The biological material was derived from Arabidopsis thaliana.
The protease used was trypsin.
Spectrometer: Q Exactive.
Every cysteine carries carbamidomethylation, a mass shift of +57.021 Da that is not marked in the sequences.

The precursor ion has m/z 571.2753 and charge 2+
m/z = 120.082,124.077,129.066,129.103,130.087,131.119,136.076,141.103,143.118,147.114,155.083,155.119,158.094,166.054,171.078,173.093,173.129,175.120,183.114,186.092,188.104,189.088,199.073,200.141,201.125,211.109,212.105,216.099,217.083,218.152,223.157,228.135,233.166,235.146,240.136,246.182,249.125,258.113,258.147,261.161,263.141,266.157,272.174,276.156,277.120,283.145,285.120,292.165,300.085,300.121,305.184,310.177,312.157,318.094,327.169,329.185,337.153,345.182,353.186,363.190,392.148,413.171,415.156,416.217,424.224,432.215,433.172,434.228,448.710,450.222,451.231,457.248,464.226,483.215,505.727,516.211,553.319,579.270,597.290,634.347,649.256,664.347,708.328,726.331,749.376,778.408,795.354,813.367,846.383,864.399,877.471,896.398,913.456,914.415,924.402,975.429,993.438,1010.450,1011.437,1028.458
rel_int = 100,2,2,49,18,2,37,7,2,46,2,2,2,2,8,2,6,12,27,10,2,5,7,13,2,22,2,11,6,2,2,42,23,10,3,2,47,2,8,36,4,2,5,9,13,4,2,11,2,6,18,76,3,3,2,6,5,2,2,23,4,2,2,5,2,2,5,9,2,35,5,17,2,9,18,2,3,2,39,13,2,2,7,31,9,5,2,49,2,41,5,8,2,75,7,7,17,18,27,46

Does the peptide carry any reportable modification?
No modification to report.

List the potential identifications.
INTSEFSSEK
Estimated confidence: 99%

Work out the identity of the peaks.
imm. F (120.082), y8 (914.415), y1-H2O (129.103), y7 (813.367), int(EF-CO) (249.125), y1 (147.114), y9 (1028.458), b2 (228.135), y5 (597.290), y4 (450.222), y6 (726.331), y9-NH3 (1011.437), y3 (363.190), b2-NH3 (211.109), y1-NH3 (130.087), y9-H2O^2 (505.727), y9-H2O (1010.450), a2 (200.141), int(EF) (277.120), int(NT) (216.099), y2 (276.156), y8-H2O (896.398), int(TS-H2O) (171.078), y2-H2O (258.147), int(SE-H2O) (199.073), y6-H2O (708.328), b3 (329.185), int(SE) (217.083), int(TS) (189.088), b4 (416.217), b3-NH3 (312.157), y4-H2O (432.215), y7-H2O (795.354), int(NT-CO) (188.104), y3-H2O (345.182), y8-H2O^2 (448.710)

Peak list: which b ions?
b2, b3 and b4.